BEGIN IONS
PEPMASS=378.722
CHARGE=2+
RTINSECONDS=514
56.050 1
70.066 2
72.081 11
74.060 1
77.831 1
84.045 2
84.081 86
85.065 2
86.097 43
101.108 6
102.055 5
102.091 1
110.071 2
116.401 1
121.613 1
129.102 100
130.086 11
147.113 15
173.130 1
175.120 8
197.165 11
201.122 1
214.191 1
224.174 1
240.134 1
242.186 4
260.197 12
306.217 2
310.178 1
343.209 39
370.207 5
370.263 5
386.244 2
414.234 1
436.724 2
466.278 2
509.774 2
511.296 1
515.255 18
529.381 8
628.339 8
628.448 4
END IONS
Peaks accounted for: 175.120 is y1 +R, 343.209 is y3 +PA, 515.255 is y5 +GD, 628.339 is y6 +I, 242.186 is b2 +KI, 414.234 is b4 +GD, 224.174 is b2-H2O, 101.108 is a1, 214.191 is a2, 370.207 is precursor-NH3^2+, 70.066 is immonium P, 84.081 is immonium K-NH3, 86.097 is immonium L/I
Rank 1: KIGDPAR (99%)
Share of listed intensity explained: 51% | Backbone bonds with an ion: 4 of 6 | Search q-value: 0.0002 | Species: Nasonia vitripennis | Order taken from the database: G3-D4, P5-A6

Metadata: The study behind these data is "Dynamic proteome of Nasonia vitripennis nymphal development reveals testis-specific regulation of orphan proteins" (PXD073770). The biological material was derived from Nasonia vitripennis. Protease for the digest: trypsin. The experiment used Q Exactive HF as its mass spectrometer.